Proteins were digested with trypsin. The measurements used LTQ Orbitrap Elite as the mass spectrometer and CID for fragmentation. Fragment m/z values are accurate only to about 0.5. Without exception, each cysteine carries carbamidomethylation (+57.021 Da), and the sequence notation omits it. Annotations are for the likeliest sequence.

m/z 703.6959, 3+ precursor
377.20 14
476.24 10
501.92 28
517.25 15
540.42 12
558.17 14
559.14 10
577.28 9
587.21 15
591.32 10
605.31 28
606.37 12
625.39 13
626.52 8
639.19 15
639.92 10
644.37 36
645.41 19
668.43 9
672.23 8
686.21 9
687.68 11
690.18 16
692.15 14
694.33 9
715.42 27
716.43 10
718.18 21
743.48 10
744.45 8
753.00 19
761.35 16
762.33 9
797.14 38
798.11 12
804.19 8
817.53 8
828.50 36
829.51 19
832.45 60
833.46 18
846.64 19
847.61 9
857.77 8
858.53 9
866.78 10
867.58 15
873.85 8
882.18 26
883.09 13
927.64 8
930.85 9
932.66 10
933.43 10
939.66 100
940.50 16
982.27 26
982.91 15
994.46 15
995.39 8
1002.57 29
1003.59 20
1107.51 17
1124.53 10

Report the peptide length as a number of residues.
The peptide is 18 residues long.

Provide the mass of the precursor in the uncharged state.
It is 2108.066 Da, since (m/z − 1.00728) × 3 gives that value.

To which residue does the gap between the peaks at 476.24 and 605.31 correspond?
Delta = 129.07; match: glutamate (E) (residue mass 129.04).

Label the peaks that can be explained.
y3+ 377.20
y4+ 476.24
y5+ 605.31
y7+ 832.45
y8+ 1002.57
y11++ 668.43
y13++ 797.14
y14++ 846.64
y15++ 882.18
y16++ 939.66
b5+ 517.25
b9+ 994.46
b10+ 1107.51
b13++ 753.00
b14++ 817.53
b16++ 932.66
b17++ 982.27
y5+ isotope 606.37
y7+ isotope 833.46
b9+ isotope 995.39
y8+ isotope 1003.59

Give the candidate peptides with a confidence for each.
CADAVKEYGIK(ac)NLEVMVK
Probability: 0.99

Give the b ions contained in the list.
b5, b9, b10, b13, b14, b16 and b17.